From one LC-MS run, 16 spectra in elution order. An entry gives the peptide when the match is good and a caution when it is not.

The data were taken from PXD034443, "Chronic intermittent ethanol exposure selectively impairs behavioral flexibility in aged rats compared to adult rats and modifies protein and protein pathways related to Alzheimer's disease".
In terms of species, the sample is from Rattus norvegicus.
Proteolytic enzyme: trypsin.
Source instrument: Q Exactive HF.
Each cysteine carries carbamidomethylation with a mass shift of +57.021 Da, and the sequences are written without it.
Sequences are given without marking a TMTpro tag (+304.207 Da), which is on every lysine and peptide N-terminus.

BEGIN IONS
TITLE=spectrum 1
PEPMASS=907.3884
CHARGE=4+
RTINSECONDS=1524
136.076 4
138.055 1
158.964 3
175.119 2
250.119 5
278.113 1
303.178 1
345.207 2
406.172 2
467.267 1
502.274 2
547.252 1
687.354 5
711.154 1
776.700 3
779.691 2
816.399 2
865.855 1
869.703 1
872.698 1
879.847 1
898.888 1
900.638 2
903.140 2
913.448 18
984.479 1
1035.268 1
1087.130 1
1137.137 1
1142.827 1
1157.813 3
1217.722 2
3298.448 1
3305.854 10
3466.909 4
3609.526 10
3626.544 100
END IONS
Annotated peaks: none
First choice: unknown

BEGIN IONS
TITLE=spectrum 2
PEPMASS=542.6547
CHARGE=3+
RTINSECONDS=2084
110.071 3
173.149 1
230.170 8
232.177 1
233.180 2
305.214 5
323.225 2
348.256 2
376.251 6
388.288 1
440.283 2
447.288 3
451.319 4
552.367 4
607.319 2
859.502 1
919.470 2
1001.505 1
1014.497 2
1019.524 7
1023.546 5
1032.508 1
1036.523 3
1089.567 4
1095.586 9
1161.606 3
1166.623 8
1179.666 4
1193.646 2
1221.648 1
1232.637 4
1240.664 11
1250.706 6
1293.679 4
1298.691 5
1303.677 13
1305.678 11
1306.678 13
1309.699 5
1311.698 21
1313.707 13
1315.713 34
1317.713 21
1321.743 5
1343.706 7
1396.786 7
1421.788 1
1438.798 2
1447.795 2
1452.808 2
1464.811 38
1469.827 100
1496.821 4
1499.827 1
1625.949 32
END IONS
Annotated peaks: cleaved tag at 305.214; a1 at 348.256; b1 at 376.251; b2 at 447.288; y1 at 451.319; b7 at 1019.524; y7 at 1179.666; y8 at 1250.706; precursor at 1625.949
First choice: AAISDQERK [40%]

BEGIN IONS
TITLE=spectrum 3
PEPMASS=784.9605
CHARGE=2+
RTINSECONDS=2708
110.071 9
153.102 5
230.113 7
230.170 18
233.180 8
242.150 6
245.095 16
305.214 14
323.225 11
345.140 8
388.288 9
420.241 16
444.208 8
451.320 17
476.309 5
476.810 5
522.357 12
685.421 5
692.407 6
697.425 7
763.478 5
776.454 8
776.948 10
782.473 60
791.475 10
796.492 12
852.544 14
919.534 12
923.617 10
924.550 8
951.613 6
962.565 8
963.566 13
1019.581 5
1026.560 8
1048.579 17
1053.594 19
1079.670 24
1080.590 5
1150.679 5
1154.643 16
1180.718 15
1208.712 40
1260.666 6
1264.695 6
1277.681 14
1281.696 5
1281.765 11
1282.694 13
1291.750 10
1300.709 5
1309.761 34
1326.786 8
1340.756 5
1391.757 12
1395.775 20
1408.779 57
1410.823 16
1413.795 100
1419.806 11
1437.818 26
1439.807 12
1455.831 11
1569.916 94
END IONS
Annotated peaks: y2-H2O at 242.150; cleaved tag at 305.214; b1 at 420.241; precursor-NH3^2+ at 776.454; b2 at 852.544; a3 at 923.617; b3 at 951.613; b4 at 1079.670; a5 at 1180.718; b5 at 1208.712; a6 at 1281.765; b6-H2O at 1291.750; b6 at 1309.761; b7-H2O at 1419.806; b7 at 1437.818
First choice: DKVQETQI [85%]

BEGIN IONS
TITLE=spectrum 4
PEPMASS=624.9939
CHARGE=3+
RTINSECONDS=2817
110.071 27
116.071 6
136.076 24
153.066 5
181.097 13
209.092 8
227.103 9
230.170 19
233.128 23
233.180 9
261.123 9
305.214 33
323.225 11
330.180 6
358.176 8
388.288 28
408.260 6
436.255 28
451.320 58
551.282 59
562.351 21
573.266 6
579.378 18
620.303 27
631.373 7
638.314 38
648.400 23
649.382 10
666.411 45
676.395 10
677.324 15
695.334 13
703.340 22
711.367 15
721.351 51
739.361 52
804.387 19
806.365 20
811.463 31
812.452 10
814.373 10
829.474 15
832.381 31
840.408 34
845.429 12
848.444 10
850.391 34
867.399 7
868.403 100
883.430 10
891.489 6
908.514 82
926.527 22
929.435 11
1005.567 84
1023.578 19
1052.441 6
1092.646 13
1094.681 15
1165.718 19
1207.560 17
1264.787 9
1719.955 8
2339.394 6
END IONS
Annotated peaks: none
First choice: no peptide assigned

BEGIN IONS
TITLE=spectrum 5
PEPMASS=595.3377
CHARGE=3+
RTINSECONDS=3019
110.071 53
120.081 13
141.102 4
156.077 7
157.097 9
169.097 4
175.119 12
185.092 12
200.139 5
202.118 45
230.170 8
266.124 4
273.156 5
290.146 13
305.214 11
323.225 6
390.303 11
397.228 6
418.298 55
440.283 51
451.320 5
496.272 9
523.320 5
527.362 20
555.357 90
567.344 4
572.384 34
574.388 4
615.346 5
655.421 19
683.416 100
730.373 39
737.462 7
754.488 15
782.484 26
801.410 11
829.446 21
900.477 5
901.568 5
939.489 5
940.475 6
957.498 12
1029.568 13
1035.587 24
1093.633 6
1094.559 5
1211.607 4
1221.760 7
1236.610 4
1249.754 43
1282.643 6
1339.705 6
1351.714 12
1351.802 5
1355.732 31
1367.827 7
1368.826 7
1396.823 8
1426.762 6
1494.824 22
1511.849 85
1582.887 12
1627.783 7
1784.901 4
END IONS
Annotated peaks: none
First choice: unidentified

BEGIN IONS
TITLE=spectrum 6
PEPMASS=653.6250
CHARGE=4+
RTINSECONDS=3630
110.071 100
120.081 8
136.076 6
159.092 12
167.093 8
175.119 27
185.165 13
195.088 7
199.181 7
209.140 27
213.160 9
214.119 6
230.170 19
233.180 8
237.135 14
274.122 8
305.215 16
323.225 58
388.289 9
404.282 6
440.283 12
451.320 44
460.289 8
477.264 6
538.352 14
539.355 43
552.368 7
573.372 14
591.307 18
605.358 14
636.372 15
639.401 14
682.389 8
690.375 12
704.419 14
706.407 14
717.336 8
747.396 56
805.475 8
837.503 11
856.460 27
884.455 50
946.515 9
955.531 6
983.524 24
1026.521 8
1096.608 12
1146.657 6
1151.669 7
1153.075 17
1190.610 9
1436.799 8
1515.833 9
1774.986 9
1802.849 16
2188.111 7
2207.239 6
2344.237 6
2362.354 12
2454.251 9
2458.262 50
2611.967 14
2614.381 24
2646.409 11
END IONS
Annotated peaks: imm H at 110.071; imm Y at 136.076; cleaved tag at 305.215; y1 at 451.320; y2 at 552.368; y3 at 639.401; y5 at 837.503; b10-H2O at 1515.833; b12 at 1774.986
First choice: LCLTVYQLHTLQPTSTK [90%]

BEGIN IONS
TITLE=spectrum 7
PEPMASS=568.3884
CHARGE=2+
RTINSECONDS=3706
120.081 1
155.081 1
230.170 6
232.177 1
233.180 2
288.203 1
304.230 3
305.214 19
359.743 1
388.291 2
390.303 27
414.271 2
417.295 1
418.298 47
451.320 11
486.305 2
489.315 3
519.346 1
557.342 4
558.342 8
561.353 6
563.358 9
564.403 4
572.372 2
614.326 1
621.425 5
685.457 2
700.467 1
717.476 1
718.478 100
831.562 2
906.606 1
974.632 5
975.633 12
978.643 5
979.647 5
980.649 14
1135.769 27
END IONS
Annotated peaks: none
First choice: unassigned

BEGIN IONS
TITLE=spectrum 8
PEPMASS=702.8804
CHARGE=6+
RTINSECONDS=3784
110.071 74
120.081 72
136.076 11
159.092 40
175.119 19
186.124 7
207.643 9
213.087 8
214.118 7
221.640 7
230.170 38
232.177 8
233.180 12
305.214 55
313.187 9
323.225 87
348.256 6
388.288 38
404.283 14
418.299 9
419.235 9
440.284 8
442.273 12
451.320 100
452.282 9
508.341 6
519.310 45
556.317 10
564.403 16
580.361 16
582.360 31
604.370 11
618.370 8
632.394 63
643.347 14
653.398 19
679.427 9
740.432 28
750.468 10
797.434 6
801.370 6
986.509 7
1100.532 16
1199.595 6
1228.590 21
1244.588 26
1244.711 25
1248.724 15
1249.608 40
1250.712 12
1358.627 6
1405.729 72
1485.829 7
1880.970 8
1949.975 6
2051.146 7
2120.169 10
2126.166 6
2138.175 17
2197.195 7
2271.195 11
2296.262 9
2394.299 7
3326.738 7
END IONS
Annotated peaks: none
First choice: no reliable match

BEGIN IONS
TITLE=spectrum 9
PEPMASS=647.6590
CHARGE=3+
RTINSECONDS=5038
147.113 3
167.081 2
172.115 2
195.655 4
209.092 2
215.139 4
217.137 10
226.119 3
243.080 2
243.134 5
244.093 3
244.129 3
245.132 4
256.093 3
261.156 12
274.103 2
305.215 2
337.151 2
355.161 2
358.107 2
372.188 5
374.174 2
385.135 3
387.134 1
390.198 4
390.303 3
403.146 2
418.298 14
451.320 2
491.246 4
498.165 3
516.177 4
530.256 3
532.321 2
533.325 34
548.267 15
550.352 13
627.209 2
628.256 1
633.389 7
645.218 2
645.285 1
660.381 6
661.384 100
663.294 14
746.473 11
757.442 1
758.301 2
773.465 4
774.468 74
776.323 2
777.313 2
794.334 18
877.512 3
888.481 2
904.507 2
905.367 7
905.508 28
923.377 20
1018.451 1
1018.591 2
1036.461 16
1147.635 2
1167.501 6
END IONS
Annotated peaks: none
First choice: unassigned

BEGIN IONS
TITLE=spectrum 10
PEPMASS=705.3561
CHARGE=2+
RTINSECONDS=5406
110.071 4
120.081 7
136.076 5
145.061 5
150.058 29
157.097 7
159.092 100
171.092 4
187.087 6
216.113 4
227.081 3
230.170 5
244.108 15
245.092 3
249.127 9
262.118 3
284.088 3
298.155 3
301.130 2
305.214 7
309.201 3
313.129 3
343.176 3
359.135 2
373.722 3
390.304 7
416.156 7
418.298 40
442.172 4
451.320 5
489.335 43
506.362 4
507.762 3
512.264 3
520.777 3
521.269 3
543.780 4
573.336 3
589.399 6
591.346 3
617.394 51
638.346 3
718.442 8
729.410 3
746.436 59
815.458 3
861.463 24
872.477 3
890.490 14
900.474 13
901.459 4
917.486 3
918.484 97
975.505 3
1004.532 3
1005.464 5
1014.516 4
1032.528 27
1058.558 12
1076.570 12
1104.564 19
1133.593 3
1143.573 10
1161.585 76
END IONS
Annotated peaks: none
First choice: unidentified

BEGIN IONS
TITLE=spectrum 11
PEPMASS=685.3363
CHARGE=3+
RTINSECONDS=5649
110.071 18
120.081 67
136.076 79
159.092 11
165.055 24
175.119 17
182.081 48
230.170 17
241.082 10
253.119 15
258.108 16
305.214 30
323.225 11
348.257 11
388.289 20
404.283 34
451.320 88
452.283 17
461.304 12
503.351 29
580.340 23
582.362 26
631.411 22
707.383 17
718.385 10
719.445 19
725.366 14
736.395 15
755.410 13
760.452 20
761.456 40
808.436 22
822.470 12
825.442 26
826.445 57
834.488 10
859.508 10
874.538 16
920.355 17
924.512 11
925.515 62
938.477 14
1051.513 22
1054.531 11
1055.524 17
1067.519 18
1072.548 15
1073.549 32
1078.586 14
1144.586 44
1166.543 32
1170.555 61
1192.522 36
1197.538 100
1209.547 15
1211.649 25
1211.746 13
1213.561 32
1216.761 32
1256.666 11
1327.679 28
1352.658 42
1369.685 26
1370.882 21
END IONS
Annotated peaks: none
First choice: unidentified

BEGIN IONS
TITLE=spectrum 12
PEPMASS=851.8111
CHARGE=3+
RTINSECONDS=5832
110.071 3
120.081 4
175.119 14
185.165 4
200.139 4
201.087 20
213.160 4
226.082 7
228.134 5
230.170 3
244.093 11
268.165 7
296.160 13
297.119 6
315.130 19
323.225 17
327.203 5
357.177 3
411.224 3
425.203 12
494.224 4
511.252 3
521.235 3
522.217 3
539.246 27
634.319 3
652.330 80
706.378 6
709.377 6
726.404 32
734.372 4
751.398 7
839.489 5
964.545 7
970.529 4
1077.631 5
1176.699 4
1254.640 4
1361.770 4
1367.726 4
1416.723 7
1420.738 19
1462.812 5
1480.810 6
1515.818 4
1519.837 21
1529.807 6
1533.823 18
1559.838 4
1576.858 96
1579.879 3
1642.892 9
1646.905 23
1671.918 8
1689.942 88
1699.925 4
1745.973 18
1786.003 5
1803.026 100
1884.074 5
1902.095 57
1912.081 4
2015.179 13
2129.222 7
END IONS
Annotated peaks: none
First choice: not identified

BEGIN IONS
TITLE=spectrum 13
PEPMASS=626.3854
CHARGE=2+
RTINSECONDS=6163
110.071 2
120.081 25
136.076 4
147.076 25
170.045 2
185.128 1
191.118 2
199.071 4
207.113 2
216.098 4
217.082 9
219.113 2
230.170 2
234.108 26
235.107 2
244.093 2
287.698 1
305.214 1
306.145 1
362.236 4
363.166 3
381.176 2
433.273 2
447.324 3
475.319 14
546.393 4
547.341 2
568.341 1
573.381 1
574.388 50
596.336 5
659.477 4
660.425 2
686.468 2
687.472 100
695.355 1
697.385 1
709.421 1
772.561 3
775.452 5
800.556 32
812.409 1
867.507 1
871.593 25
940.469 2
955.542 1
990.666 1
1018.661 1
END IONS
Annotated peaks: none
First choice: no reliable match

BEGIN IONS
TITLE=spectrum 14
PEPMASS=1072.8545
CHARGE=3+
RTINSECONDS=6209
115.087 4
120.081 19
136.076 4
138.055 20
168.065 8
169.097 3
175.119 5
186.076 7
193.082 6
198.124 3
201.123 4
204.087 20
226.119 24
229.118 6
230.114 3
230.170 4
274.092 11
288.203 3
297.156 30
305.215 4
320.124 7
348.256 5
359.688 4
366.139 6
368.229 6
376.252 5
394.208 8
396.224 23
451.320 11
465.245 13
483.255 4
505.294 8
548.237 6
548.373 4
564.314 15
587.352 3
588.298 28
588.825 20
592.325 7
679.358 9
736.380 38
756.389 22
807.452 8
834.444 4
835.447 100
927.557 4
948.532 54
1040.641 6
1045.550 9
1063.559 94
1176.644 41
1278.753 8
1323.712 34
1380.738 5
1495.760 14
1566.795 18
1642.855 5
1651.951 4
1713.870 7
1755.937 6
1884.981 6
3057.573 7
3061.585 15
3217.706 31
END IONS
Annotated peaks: none
First choice: not identified

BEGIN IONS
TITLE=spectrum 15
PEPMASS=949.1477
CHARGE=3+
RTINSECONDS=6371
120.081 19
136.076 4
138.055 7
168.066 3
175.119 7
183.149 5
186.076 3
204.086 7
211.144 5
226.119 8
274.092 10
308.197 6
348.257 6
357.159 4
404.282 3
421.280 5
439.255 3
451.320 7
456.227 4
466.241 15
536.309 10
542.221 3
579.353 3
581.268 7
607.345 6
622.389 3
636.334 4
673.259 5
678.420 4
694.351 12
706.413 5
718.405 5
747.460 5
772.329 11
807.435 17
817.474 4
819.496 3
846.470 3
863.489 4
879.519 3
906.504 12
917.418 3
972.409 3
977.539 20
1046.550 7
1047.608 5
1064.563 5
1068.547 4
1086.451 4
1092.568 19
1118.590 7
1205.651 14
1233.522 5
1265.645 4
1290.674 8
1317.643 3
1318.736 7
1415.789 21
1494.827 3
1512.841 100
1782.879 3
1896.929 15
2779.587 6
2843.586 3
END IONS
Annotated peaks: none
First choice: no peptide assigned

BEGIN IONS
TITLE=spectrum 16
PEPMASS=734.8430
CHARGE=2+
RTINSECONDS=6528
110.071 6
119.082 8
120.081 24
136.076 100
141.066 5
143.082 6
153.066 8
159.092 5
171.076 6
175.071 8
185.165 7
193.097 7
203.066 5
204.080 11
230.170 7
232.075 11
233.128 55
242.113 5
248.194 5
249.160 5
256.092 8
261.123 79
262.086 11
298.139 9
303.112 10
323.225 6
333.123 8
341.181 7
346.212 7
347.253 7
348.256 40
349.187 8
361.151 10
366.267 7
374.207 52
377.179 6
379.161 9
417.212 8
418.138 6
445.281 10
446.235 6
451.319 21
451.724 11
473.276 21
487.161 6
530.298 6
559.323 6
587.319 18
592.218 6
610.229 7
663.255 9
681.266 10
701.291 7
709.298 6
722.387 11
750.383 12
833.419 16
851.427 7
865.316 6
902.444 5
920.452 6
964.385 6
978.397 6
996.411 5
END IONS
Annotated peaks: none
First choice: unassigned